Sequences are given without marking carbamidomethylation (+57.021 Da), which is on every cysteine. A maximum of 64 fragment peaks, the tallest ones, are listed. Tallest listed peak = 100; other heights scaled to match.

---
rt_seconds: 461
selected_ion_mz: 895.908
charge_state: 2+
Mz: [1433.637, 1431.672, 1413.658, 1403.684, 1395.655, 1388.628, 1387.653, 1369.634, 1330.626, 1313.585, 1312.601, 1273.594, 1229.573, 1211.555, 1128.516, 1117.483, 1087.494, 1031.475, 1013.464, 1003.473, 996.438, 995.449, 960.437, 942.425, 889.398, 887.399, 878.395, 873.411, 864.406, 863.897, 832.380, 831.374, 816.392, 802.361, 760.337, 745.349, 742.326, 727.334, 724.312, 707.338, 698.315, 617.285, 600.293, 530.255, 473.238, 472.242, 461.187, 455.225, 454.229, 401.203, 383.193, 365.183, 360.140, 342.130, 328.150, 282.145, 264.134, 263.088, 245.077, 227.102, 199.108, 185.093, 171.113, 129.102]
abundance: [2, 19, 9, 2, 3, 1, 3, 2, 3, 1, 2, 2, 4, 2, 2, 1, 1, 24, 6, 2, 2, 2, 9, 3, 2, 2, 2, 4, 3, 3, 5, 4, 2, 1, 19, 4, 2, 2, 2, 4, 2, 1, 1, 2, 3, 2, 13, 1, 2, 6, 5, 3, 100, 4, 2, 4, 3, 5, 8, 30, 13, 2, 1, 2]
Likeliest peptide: ASGKEGSQSGAAPTTTPED
Posterior probability: 99%
PTMs: none; Formula: C71H115N21O33; Calculated monoisotopic mass: 1789.7966 Da; Share of listed intensity explained: 83%; Bond coverage: 13 of 18; Residues the ladder does not order: A1-E5, E18-D19
Matched peaks: {"y(3)": 360.140, "int PE": 227.102, "b(12)": 1031.475, "y(7)": 760.337, "b(16)": 1431.672, "y(4)": 461.187, "int PT": 199.108, "b(16)-H2O": 1413.658, "b(11)": 960.437, "y(2)-H2O": 245.077, "b(12)-H2O": 1013.464, "int PTTT": 401.203, "y(2)": 263.088, "b(9)": 832.380, "y(8)": 831.374, "b(14)": 1229.573, "y(3)-H2O": 342.130, "b(16)-H2O++": 707.338, "b(8)": 745.349, "b(15)": 1330.626, "b(5)": 473.238, "b(11)-H2O": 942.425, "b(15)-H2O": 1312.601, "a(16)": 1403.684, "b(13)": 1128.516, "b(6)": 530.255, "b(10)": 889.398, "b(8)-H2O": 727.334, "y(7)-H2O": 742.326, "int TPE": 328.150, "b(14)-H2O": 1211.555, "precursor-NH3++": 887.399, "b(7)": 617.285, "int PT-CO": 171.113, "b(5)-H2O": 455.225, "b(15)-NH3": 1313.585}

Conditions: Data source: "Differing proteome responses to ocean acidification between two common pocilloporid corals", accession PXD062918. Material from Stylophora pistillata was analysed. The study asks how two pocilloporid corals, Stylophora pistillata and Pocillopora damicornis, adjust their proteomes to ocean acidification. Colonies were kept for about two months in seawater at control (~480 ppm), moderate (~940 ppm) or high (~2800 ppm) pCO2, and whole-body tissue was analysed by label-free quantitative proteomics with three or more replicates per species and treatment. Conditions of this sample: material: whole body tissue; treatment: seawater pCO2 ~940 ppm; time: 62 days; medium: seawater at 28 C; method: Q Exactive HF, label-free. The digest was prepared with trypsin. Precursors were fragmented using HCD.